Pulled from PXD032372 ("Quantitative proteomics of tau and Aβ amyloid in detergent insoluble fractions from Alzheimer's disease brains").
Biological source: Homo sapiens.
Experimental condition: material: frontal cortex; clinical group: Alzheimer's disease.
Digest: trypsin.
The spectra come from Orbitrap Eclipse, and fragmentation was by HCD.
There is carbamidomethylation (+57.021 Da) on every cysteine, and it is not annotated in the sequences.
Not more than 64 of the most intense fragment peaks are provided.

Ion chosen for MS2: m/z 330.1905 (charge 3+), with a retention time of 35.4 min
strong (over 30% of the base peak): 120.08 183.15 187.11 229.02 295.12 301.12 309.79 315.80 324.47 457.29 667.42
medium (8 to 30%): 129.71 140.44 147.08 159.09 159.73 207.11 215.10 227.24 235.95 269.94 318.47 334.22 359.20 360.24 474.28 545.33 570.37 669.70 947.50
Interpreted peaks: 457.29 [y4] | 120.08 [F immonium] | 667.42 [y6] | 570.37 [y5] | 334.22 [y6^2] | 360.24 [y3] | 147.08 [a2]
Assignment: SSFPLPGRK (very high)
Calculated mass: 987.5502 Da
Bond coverage: 4 of 8
From protein: NF-kappa-B inhibitor-interacting Ras-like protein 1 (NKIRAS1, Q9NYS0)
Taxon: Homo sapiens
Observed mass: 987.550 Da
Order taken from the database: S1-F3, G7-K9